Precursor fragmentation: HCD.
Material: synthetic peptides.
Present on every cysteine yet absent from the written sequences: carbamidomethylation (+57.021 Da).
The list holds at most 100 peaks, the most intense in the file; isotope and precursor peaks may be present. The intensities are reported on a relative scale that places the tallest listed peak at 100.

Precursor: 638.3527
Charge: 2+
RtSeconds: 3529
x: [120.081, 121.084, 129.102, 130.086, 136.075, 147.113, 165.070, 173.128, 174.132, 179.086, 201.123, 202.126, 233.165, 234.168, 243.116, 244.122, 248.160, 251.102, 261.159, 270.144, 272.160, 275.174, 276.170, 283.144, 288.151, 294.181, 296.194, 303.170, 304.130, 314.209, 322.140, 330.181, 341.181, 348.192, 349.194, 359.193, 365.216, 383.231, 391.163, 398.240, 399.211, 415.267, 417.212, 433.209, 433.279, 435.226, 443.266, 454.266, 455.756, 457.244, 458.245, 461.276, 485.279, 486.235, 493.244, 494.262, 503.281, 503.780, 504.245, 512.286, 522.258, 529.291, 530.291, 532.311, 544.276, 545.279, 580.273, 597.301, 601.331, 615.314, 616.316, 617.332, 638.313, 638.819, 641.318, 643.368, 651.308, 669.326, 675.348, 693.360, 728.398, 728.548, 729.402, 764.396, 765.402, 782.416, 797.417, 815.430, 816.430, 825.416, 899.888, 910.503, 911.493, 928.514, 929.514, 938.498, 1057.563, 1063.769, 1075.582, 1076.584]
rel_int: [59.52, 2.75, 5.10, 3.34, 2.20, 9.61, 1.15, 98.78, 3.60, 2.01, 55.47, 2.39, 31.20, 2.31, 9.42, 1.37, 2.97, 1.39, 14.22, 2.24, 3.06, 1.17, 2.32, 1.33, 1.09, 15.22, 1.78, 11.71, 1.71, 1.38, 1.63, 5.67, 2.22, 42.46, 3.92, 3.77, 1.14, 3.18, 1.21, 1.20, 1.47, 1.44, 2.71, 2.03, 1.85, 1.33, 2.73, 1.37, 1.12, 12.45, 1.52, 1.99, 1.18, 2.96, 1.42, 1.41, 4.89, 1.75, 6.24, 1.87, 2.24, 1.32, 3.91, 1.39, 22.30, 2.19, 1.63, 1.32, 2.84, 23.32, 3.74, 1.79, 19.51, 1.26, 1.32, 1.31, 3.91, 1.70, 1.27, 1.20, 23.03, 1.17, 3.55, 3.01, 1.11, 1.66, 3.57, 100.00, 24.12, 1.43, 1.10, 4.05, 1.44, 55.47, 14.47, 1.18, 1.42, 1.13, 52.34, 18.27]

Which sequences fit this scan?
SLFLSLASYFK
Match confidence: secure, 99%

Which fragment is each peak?
120.081 [F immonium], 121.084 [F immonium isotope], 129.102 [y1-18], 130.086 [y1-17], 136.075 [Y immonium], 147.113 [y1], 173.128 [a2], 174.132 [a2 isotope], 201.123 [b2], 202.126 [b2 isotope], 233.165 [internal LF-28], 234.168 [internal LF-28 isotope], 251.102 [internal SY], 261.159 [internal LF], 272.160 [internal SLA], 276.170 [y2-18], 294.181 [y2], 304.130 [internal ASY-18], 314.209 [internal LSL], 322.140 [internal ASY], 330.181 [b3-18], 348.192 [b3], 349.194 [b3 isotope], 359.193 [internal SLAS], 399.211 [y7-18^2], 433.279 [a4], 435.226 [internal LASY], 443.266 [b4-18], 455.756 [y8-18^2], 457.244 [y3], 458.245 [y3 isotope], 461.276 [b4], 529.291 [y9-18^2], 544.276 [y4], 545.279 [y4 isotope], 597.301 [y5-18], 615.314 [y5], 616.316 [y5 isotope], 728.398 [y6], 729.402 [y6 isotope], 797.417 [y7-18], 815.430 [y7], 816.430 [y7 isotope], 910.503 [y8-18], 911.493 [y8-17], 928.514 [y8], 929.514 [y8 isotope], 1057.563 [y9-18], 1075.582 [y9], 1076.584 [y9 isotope]

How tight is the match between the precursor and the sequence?
Calculated m/z: 638.3528; error: -0.2 ppm.